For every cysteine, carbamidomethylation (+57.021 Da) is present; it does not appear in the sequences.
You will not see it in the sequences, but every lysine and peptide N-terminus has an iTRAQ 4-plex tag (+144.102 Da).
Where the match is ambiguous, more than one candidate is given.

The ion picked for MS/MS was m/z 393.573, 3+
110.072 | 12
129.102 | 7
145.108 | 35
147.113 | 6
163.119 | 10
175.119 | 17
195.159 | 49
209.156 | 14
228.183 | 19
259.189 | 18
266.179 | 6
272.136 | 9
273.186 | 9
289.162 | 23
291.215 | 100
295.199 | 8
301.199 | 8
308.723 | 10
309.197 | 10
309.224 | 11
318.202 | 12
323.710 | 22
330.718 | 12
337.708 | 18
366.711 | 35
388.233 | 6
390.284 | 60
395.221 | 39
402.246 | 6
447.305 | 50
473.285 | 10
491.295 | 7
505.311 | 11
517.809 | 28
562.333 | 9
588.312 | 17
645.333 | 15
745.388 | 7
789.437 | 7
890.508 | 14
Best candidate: AKGEDVK
Chance of being right: 98%
Elemental formula: C43[13C]9H91N12[15N]3O15
Intensity explained: 38%
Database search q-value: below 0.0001
Precursor neutral mass: 1177.697 Da
Ions assigned:
145.108 → intact tag
273.186 → b3(2+)
291.215 → y1
337.708 → b4(2+)
390.284 → y2
395.221 → b5(2+)
473.285 → y6-H2O(2+)
505.311 → y3
789.437 → b5

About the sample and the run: The biological source of the sample is Mus musculus. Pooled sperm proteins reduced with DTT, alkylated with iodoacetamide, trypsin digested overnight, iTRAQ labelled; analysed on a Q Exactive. Experimental condition: material: sperm; itraq mix: Cmtm4 knockout and wild type. The enzyme used for digestion was trypsin. Run on Q Exactive.